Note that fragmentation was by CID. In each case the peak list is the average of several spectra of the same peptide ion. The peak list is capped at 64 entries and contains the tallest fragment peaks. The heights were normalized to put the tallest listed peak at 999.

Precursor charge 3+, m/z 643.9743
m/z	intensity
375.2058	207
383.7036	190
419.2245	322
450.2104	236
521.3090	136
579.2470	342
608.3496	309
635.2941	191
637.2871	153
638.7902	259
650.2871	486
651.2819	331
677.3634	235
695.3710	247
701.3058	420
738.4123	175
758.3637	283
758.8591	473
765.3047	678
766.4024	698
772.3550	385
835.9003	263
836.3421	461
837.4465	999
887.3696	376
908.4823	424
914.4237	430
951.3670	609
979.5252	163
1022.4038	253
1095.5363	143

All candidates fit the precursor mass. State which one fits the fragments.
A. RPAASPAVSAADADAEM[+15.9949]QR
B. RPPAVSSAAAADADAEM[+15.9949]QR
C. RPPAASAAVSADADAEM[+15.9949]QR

Selected: B, RPPAVSSAAAADADAEM[+15.9949]QR. Tally of matched b and y ions: 11 for A, 16 for B and 9 for C.

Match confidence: high, 99%
Peak identities: 450.2104 = y3; 579.2470 = y4; 650.2871 = y5; 765.3047 = y6; 836.3421 = y7; 951.3670 = y8; 1022.4038 = y9; 521.3090 = b5; 608.3496 = b6; 695.3710 = b7; 766.4024 = b8; 383.7036 = b8^2+; 837.4465 = b9; 419.2245 = b9^2+; 908.4823 = b10; 979.5252 = b11; 701.3058 = y6-CH4SO; 772.3550 = y7-CH4SO; 887.3696 = y8-CH4SO; 677.3634 = b7-H2O; 738.4123 = a8; 651.2819 = y5 iso1